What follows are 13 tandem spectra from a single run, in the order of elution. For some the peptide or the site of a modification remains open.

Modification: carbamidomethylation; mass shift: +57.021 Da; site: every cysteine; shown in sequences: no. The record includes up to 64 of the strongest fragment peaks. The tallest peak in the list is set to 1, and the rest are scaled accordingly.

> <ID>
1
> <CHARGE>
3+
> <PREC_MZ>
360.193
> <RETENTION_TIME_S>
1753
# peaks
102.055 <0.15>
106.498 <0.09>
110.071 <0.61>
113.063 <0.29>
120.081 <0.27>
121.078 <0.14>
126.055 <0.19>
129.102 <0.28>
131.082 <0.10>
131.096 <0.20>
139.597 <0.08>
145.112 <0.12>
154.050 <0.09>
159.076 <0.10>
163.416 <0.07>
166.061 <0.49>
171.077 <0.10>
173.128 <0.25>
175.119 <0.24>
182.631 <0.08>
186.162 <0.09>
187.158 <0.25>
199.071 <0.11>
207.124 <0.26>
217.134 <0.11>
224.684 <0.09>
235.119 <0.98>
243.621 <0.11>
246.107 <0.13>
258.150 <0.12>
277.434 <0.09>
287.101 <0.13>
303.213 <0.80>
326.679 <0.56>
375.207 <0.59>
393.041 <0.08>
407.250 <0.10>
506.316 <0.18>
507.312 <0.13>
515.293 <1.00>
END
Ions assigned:
a1	102.055
imm(H)	110.071
y1	175.119
b2-H2O	199.071
int PH-CO	207.124
int PH	235.119
y4²⁺	258.150
y2	303.213
y5²⁺	326.679
y6²⁺	375.207
y4	515.293
Plausible peptides:
#1 ESLPHPDKR, good
PTMs: none
Calculated monoisotopic mass: 1077.5567 Da
Bonds covered: 5 of 8
Measured neutral mass: 1077.557 Da
Residues whose order the peaks leave open: E1-L3, P6-D7

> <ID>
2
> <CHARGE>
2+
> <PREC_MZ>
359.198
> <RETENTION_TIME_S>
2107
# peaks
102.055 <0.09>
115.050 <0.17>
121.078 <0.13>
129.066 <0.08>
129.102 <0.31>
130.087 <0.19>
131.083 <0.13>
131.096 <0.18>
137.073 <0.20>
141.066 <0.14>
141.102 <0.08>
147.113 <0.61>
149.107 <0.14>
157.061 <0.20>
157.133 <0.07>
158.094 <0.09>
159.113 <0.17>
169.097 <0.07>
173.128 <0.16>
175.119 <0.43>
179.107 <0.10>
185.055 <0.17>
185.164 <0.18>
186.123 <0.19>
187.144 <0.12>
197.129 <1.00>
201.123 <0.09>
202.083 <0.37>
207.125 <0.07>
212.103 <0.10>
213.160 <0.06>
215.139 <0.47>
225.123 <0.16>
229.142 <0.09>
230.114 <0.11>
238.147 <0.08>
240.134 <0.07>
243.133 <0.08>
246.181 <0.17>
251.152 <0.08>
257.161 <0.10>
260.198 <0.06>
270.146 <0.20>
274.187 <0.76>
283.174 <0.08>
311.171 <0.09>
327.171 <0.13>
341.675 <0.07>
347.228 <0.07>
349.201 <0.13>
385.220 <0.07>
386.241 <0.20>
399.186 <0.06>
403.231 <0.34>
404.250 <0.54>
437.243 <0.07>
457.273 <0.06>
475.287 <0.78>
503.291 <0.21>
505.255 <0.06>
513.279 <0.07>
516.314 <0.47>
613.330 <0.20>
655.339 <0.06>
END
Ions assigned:
imm(E)	102.055
b2	115.050
y1-NH3	158.094
y1	175.119
b3	202.083
y2-NH3	257.161
y2	274.187
y3-H2O	385.220
y3	403.231
y4	516.314
Plausible peptides:
#1 GGSLEVR, fair
Measured neutral mass: 716.381 Da

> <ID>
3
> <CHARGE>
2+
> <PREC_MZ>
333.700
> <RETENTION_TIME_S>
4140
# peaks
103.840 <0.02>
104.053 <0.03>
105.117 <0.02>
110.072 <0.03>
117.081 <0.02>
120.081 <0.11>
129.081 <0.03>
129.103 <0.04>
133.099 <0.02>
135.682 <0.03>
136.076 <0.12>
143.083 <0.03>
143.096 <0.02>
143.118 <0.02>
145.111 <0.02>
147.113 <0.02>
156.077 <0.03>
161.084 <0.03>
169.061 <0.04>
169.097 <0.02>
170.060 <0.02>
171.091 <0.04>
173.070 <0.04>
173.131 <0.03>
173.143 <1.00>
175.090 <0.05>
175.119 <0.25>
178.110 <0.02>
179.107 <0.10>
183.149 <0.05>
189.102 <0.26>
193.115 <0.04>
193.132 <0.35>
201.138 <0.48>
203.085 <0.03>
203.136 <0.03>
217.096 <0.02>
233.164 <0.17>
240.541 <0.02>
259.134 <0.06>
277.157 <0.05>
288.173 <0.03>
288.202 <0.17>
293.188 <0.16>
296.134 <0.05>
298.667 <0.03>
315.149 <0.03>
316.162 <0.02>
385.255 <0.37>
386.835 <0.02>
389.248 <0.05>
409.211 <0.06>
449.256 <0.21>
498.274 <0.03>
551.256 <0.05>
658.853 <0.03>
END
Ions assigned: nothing assigned
Plausible peptides: unidentified
Measured neutral mass: 665.385 Da

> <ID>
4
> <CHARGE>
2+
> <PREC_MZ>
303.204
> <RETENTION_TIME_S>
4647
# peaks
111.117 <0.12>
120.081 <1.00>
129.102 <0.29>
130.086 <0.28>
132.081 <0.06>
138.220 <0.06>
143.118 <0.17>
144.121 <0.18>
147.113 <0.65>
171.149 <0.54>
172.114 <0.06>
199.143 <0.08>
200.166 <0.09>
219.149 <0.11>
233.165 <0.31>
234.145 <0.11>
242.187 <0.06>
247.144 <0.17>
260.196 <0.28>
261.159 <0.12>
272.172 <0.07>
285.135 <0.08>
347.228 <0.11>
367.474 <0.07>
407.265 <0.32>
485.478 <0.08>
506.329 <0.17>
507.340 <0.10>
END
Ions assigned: nothing assigned
Plausible peptides: unidentified
Measured neutral mass: 604.393 Da

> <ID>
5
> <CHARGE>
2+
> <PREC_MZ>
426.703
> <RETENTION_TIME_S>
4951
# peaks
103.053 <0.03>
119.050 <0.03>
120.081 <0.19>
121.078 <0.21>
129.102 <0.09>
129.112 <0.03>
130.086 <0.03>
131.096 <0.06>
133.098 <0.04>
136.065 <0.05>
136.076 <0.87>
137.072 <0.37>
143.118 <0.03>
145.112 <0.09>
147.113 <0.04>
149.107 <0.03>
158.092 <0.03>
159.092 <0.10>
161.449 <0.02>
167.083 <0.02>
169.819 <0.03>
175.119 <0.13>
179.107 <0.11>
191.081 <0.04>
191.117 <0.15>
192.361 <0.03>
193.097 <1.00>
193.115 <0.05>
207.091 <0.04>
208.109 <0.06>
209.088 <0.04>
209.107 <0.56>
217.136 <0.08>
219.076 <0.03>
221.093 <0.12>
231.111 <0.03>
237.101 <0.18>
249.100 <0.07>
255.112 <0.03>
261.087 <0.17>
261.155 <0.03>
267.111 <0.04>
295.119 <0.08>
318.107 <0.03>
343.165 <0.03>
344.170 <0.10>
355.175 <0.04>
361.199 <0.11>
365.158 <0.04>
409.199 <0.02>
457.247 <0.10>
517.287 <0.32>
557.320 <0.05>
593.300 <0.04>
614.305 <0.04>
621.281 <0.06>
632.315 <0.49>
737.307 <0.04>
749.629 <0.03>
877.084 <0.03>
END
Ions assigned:
imm(Y)	136.076
y1-NH3	158.092
imm(W)	159.092
y1	175.119
a2	193.097
b2	221.093
b3-H2O	318.107
y2-NH3	344.170
y2	361.199
y4	517.287
y5-H2O	614.305
y5	632.315
Plausible peptides:
#1 GYDGVWR, fair
Measured neutral mass: 851.391 Da

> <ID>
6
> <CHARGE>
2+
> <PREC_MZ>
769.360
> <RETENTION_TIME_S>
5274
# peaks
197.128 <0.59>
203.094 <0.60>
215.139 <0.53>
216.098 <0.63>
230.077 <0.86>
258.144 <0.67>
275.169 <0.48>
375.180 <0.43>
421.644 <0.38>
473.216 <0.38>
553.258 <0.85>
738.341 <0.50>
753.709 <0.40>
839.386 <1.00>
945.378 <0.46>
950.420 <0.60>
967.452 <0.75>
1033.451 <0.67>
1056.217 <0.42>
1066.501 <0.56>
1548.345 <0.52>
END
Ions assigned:
a2	215.139
int DN	230.077
y2-NH3	258.144
y2	275.169
b5-H2O	553.258
y6	738.341
y7	839.386
y8-NH3	950.420
y8	967.452
y9	1066.501
Plausible peptides:
#1 ELDNVQTSNFDQK, good
PTMs: none
Calculated monoisotopic mass: 1536.7056 Da
Bonds covered: 5 of 12
Species: Physcomitrium patens
Measured neutral mass: 1536.705 Da
Residues whose order the peaks leave open: E1-N4, S8-D11, Q12-K13

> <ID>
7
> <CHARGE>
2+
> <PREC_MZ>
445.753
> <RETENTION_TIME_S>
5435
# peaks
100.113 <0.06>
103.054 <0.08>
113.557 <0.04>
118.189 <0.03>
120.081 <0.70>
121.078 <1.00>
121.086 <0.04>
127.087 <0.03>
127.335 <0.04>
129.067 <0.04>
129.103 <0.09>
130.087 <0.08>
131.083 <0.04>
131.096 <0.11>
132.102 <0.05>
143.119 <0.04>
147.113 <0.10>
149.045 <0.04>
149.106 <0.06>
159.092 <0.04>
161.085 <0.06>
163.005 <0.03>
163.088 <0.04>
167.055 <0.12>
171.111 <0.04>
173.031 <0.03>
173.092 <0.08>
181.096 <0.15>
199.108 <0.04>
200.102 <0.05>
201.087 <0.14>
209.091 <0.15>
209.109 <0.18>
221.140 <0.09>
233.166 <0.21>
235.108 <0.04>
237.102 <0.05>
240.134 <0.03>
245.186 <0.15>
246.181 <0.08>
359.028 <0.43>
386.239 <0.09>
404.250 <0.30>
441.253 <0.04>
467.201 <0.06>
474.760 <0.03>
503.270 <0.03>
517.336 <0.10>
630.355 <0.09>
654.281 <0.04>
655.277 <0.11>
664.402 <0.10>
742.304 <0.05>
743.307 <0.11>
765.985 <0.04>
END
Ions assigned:
imm(F)	120.081
y1-H2O	129.103
y1-NH3	130.087
y1	147.113
a2	199.108
b2-H2O	209.091
y2	246.181
y4-H2O	386.239
y4	404.250
y5	517.336
y6	664.402
Plausible peptides:
#1 EPFIGTVK, good
PTMs: none
Calculated monoisotopic mass: 889.4909 Da
Bonds covered: 5 of 7
Species: Physcomitrium patens
Measured neutral mass: 889.491 Da
Residues whose order the peaks leave open: E1-P2, G5-T6

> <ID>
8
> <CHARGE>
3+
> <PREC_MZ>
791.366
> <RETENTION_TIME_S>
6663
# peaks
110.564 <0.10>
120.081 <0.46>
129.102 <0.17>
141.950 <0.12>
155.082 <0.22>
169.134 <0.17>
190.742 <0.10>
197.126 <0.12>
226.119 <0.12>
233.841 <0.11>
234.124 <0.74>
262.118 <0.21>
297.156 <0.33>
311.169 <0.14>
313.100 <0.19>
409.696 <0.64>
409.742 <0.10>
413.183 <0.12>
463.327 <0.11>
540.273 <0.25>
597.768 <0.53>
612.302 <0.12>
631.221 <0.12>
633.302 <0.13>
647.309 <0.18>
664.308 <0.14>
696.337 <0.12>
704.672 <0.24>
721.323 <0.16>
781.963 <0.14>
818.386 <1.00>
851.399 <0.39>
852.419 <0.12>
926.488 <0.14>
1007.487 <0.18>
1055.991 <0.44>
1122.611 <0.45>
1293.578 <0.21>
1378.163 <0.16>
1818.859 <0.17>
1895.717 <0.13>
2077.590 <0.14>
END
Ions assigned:
imm(F)	120.081
y1-H2O	129.102
int PG	155.082
int PGA	226.119
a2	234.124
b2	262.118
y10²⁺	409.696
b12-NH3²⁺	597.768
y8	664.308
y9	721.323
y10	818.386
y23²⁺	1055.991
Plausible peptides:
#1 NFPGAGEKPPTDEDVPGMSGGAGGK, tentative
Measured neutral mass: 2371.076 Da

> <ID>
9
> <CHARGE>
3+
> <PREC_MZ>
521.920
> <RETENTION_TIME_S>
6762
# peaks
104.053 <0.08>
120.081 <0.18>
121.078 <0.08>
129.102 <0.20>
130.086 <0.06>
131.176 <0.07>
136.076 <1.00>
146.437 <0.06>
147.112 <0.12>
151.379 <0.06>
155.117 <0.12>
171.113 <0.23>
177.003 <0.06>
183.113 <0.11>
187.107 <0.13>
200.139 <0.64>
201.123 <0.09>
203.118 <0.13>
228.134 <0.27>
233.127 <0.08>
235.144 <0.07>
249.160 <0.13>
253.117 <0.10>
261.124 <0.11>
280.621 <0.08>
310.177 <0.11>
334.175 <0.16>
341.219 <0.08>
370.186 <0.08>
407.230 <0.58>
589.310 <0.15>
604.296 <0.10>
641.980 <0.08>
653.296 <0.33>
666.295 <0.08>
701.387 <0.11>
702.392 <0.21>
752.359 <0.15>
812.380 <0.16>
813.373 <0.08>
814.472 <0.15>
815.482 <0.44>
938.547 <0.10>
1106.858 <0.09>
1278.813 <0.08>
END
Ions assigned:
imm(M)	104.053
y1-H2O	129.102
y1-NH3	130.086
imm(Y)	136.076
y1	147.112
y4-NH3²⁺	253.117
y2	310.177
y3	407.230
y5	653.296
y6	752.359
b6	812.380
Plausible peptides:
#1 LKEDYYVMDPYK, good
PTMs: none
Calculated monoisotopic mass: 1562.7327 Da
Bonds covered: 5 of 11
Species: Physcomitrium patens
Measured neutral mass: 1562.738 Da
Residues whose order the peaks leave open: L1-Y6, M8-D9

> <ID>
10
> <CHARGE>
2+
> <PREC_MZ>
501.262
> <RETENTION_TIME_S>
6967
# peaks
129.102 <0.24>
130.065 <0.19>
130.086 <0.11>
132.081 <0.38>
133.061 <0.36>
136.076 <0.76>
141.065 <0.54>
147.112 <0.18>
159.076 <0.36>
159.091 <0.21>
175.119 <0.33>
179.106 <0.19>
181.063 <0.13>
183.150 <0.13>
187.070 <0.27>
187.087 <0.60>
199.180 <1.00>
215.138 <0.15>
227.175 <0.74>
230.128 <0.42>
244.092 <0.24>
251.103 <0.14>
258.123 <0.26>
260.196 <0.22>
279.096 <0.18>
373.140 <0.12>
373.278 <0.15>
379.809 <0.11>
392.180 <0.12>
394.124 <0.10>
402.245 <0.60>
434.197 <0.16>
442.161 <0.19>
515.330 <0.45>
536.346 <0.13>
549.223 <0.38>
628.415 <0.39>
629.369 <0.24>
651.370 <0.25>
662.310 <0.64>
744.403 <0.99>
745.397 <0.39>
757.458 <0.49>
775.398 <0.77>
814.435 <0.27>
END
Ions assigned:
imm(W)	159.091
y1	175.119
a2	230.128
b2	258.123
y3	402.245
y4	515.330
y5	629.369
y6	744.403
Plausible peptides:
#1 AWDNLINR, good
PTMs: none
Calculated monoisotopic mass: 1000.5090 Da
Bonds covered: 5 of 7
Measured neutral mass: 1000.509 Da
Residues whose order the peaks leave open: A1-W2, I6-N7
Probably mixed in: LLIIDDSGR (2+), giving b2 227.175, y4 434.197, y5 549.223, y6 662.310, y7 775.398

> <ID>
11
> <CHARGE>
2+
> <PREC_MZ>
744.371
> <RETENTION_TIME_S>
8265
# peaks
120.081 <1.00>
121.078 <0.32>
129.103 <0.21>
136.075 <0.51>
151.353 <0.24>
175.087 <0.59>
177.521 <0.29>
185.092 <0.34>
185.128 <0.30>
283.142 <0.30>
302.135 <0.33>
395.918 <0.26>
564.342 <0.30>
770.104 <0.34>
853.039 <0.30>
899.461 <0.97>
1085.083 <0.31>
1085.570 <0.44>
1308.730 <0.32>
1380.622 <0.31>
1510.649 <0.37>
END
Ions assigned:
imm(Y)	136.075
b3	302.135
y4	564.342
y7	899.461
y9	1085.570
Plausible peptides:
#1 EATTSVGYDYLLR, fair
Measured neutral mass: 1486.727 Da

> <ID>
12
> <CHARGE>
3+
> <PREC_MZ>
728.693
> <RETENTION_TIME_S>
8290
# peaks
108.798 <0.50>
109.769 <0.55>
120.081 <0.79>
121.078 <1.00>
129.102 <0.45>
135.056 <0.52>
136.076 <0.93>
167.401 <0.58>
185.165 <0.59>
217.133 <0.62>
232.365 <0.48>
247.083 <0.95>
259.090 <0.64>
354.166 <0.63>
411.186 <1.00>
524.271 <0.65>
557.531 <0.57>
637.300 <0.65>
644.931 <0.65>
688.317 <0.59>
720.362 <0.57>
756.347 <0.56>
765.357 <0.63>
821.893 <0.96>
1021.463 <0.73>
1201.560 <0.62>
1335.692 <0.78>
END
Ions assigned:
imm(Y)	136.076
b2	259.090
b3-H2O	354.166
b4-H2O	411.186
b5-H2O	524.271
y13-H2O²⁺	756.347
y13²⁺	765.357
y14²⁺	821.893
y9-NH3	1021.463
y10	1201.560
Plausible peptides:
#1 EELGLIEQAYDNPHEALSR, tentative
Measured neutral mass: 2183.057 Da

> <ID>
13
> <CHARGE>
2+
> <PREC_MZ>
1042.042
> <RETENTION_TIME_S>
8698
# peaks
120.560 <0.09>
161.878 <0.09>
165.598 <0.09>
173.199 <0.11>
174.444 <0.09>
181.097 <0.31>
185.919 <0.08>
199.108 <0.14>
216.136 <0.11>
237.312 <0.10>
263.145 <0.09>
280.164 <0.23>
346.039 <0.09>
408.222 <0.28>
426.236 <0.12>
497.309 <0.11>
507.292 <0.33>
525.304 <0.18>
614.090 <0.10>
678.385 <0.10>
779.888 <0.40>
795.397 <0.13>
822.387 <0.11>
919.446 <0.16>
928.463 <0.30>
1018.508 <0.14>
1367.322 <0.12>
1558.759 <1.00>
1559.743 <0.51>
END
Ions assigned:
int PT-H2O	181.097
int PT	199.108
b5-H2O	408.222
b5	426.236
a6	497.309
b6-H2O	507.292
b6	525.304
y15²⁺	779.888
y8	919.446
y18²⁺	928.463
y9	1018.508
y15	1558.759
Plausible peptides:
#1 AGVPTVPGSEGLVQSTEEAVR, good
PTMs: none
Calculated monoisotopic mass: 2082.0593 Da
Bonds covered: 5 of 20
Species: Physcomitrium patens
Measured neutral mass: 2082.069 Da
Residues whose order the peaks leave open: A1-V3, P4-T5, P7-L12, Q14-R21

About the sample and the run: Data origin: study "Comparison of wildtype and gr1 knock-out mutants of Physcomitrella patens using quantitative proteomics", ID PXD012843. Sample from Physcomitrium patens. Recorded for this sample: material: protonema; treatment: low light; mixed genotypes: wild type background (plastid roGFP2 sensor line) and gr1 knockout. Proteins were proteolysed with trypsin. How were the spectra acquired? On Q Exactive, using HCD.